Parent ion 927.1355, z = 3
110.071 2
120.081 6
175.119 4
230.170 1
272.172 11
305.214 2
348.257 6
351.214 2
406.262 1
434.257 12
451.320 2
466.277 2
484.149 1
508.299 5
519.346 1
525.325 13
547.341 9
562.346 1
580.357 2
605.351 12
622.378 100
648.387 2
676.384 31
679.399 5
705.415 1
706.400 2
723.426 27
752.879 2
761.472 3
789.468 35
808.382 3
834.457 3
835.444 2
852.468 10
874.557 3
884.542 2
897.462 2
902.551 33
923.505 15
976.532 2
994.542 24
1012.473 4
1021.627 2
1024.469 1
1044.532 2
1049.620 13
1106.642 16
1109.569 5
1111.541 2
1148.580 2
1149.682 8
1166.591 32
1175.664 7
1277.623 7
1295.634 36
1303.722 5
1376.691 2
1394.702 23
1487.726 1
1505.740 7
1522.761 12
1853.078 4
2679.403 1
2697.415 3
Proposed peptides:
1. [+304.2071]-ELELLFGC[+47.9847]QVEGDAAETPPRPR (high, 90%)
Elemental formula: C113[13C]7H192N30[15N]2O41S
Error: +1.0 ppm
Matched intensity: 89%
Bonds covered: 20 of 21
Protein match: Dual specificity mitogen-activated protein kinase kinase 1 (Map2k1, Q01986)
Protein positions: 270-291
Species: Rattus norvegicus
Labelled peaks: 120.08 Imm-F | 175.12 y1 | 272.17 y2 | 305.21 tag ion | 351.21 int(PPR) | 406.26 a1 | 434.26 b1 | 484.15 int(FGC[+47.9847]Q) | 508.30 y4-NH3 | 519.35 a2 | 525.33 y4 | 547.34 b2 | 605.35 y5-NH3 | 622.38 y5 | 648.39 a3 | 676.38 b3 | 705.42 y6-H2O | 706.40 y6-NH3 | 723.43 y6 | 752.88 y14-H2O++ | 761.47 a4 | 789.47 b4 | 834.46 y7-H2O | 835.44 y7-NH3 | 852.47 y7 | 874.56 a5 | 884.54 b5-H2O | 902.55 b5 | 923.51 y8 | 976.53 y9-H2O | 994.54 y9 | 1021.63 a6 | 1049.62 b6 | 1106.64 b7 | 1109.57 y10 | 1148.58 y11-H2O | 1166.59 y11 | 1277.62 y12-H2O | 1295.63 y12 | 1376.69 y13-H2O | 1394.70 y13 | 1505.74 y14-NH3 | 1522.76 y14

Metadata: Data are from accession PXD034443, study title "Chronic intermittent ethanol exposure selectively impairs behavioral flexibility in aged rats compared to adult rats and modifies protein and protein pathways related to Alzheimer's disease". Organism of origin: Rattus norvegicus. The proteins were cleaved with trypsin. The data come from Q Exactive HF.